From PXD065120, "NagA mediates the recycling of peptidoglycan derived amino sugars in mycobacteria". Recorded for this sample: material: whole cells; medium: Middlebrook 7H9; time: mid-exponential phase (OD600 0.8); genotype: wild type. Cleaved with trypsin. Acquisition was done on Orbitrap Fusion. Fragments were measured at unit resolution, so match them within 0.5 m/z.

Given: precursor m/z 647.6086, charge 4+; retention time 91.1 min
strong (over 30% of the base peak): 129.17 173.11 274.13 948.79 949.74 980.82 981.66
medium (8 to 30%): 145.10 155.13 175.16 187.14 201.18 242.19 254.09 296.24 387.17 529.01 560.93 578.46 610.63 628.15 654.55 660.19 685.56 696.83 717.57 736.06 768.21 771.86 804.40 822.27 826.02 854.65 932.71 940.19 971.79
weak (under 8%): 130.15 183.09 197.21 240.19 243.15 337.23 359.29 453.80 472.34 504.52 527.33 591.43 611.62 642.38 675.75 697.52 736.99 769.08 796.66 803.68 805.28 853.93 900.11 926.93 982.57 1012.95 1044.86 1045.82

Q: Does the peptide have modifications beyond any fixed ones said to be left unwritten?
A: Yes, it bears oxidation on M21.

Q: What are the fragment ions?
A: a2 = 173.11, y1 = 175.16, b2-H2O = 183.09, b2 = 201.18, b3-H2O = 240.19, y4++ = 296.24, b4 = 387.17, y7++ = 453.80, y8++ = 504.52, b11++ = 527.33, y9++ = 560.93, y4 = 591.43, y10++ = 610.63, y11++ = 660.19, y19+++ = 696.83, y12++ = 717.57, y13++ = 768.21, y22+++ = 796.66, y14++ = 803.68, y15++ = 853.93, y18++ = 980.82, y19++ = 1044.86

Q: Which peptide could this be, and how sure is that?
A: LSGEIKPGVTATDVVLTVTDM(ox)LRR
Reliability: very high, 99%
Other candidates: -

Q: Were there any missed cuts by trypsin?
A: 1 left uncut: after R23.

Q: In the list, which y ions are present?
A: y1, y4, y7, y8, y9, y10, y11, y12, y13, y14, y15, y18, y19 and y22.